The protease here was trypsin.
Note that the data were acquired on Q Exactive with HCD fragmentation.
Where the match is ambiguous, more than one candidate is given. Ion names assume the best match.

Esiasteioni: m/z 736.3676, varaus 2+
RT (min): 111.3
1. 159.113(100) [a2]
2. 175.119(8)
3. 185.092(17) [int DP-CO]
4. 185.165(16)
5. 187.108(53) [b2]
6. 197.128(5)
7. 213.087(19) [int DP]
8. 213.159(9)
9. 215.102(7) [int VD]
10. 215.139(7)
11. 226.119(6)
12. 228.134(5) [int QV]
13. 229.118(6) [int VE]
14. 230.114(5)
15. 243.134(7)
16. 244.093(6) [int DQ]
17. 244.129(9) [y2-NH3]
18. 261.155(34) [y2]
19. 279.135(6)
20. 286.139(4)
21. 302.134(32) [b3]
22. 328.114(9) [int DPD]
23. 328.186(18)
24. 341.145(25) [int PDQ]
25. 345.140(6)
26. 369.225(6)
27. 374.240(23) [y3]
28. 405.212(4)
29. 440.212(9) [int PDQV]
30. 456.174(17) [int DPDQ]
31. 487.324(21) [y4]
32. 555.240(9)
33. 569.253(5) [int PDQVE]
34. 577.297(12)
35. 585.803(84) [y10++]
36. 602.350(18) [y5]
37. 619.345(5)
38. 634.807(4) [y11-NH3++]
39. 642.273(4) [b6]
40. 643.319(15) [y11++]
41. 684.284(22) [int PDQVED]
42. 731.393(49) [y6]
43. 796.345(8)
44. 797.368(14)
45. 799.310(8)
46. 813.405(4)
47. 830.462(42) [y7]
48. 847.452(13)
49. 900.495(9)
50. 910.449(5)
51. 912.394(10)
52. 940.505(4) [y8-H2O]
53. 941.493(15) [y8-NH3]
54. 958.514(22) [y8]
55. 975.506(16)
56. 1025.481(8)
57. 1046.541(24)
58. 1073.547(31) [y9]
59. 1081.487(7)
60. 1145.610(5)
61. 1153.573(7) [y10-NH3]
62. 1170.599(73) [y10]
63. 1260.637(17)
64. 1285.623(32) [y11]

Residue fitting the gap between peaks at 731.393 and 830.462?
Gap 99.069: valine (V), residue mass 99.068.

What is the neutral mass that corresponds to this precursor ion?
Computed: 1470.721 Da. Method: (m/z − 1.00728) × 2.

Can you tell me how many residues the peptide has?
The peptide is 13 residues long.

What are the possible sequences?
SVDPDQVEDILNK [very high]